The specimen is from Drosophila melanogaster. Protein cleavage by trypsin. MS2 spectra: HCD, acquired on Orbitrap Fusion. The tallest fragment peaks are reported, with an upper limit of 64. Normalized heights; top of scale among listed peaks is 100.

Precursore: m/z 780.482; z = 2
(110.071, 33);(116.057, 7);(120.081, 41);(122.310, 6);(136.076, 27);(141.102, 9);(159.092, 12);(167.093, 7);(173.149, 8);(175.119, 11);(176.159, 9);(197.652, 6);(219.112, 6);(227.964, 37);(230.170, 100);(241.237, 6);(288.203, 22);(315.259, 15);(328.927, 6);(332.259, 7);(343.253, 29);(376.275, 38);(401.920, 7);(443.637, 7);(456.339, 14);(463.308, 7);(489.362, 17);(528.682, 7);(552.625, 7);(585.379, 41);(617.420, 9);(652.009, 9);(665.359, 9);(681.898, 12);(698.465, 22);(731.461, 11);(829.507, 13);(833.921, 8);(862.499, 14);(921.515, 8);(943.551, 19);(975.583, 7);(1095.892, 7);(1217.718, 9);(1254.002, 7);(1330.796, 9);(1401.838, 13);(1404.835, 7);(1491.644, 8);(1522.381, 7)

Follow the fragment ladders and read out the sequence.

The neutral mass calculated from the precursor m/z 780.482 and charge 2+ is 1558.949 Da.

From a start of water plus a proton (19.018), the y ions read from the C-terminal end:
y1 376.275: +357.257 = K(+229.16)
y2 489.362: +113.087 = L/I
y3 617.420: +128.058 = Q
y4 731.461: +114.041 = N
y5 862.499: +131.038 = M
y6 975.583: +113.084 = L/I
y8 1217.718: +242.135 = a gap (could be E + L/I, in either order)
From the end of the y ladder to the whole peptide (MH+): 342.24 = L/I with the terminal +229.16

b ladder as read from the N-terminus, with a proton (1.007) as the base:
b1 343.253: +342.246 = L/I with the terminal +229.16
b2 456.339: +113.086 = L/I
b3 585.379: +129.040 = E
b4 698.465: +113.086 = L/I
b5 829.507: +131.042 = M
b6 943.551: +114.044 = N
The whole peptide (MH+ - H2O) lies 598.40 above the last b ion, matching a gap of unknown composition

Matched peptide: [TMT6plex]-LLELMNQLK[TMT6plex]. Calculated mass: 1558.952 Da. The ladders do not distinguish L from I.

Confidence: almost certain
Peak identities: 230.17 = cleaved tag; 315.26 = a1; 343.25 = b1; 376.28 = y1; 456.34 = b2; 489.36 = y2; 585.38 = b3; 617.42 = y3; 698.47 = b4; 731.46 = y4; 829.51 = b5; 862.50 = y5; 943.55 = b6; 975.58 = y6; 1217.72 = y8